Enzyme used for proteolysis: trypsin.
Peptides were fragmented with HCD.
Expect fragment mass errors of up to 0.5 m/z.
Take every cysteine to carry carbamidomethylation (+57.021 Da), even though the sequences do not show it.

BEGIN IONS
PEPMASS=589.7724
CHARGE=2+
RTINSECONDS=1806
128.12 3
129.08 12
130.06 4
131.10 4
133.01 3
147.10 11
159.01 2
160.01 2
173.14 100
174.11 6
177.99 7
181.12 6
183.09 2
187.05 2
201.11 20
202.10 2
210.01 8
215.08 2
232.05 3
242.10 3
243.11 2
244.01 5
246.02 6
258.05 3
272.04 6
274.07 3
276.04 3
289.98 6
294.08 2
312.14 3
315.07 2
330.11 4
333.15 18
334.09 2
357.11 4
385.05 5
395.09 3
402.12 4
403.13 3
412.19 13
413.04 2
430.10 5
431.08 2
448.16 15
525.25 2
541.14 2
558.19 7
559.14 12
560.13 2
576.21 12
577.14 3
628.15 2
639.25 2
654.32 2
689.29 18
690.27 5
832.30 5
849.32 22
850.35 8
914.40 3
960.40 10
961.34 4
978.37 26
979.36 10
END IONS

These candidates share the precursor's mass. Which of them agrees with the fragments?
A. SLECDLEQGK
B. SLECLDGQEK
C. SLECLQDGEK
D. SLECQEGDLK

Pick C, SLECLQDGEK.

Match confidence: confident, 99%
Fragment matches:
a2+: 173.14
y8+: 978.37
y7+: 849.32
b2+: 201.11
y6+: 689.29
y3+: 333.15
y4+: 448.16
y5-NH3+: 559.14
y1-H2O+: 129.08
y5+: 576.21
y1+: 147.10
y8-H2O+: 960.40
y8+ iso1: 979.36
y7+ iso1: 850.35
y5-H2O+: 558.19
y6+ iso1: 690.27
y7-NH3+: 832.30
y4-H2O+: 430.10
b3+: 330.11
b3-H2O+: 312.14
y2+: 276.04
y5+ iso1: 577.14
y2-H2O+: 258.05
y5-NH3+ iso1: 560.13
b2-H2O+: 183.09